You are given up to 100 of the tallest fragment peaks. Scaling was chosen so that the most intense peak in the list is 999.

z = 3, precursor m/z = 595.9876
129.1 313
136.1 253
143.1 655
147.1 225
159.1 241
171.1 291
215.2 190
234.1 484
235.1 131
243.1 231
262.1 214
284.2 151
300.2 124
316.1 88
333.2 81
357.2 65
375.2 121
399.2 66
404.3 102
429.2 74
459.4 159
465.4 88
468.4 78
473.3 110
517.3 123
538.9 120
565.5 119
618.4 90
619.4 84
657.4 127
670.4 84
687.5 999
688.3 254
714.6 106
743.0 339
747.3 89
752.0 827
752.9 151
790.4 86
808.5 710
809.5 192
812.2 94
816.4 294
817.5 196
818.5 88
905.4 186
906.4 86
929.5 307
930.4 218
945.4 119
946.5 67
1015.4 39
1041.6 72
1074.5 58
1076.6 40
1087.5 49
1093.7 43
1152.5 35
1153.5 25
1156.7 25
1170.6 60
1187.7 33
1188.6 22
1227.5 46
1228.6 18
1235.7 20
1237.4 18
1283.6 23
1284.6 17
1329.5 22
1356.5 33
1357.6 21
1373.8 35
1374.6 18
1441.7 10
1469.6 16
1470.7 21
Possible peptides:
* AVIFALPFEPAAEAPDK (90%)
Mods: none; Calculated mass: 1784.9349 Da; Precursor mass error: +3.4 ppm; Explained intensity: 35%; Backbone bonds with an ion: 9 of 16; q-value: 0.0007; Neutral mass: 1784.941 Da
Peak labels:
- 129.1: y1-18
- 143.1: a2
- 147.1: y1
- 171.1: b2
- 262.1: y2
- 284.2: b3
- 714.6: b14^2
- 743.0: y14-18^2
- 752.0: y14^2
- 808.5: y15^2
- 1074.5: y10
- 1156.7: b11
- 1227.5: b12
- 1228.6: b12+i
- 1284.6: y12

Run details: The protein sample was treated with trypsin for digestion. The measurements used Orbitrap Fusion as the mass spectrometer and HCD for fragmentation. Fragment tolerance: 0.5 m/z.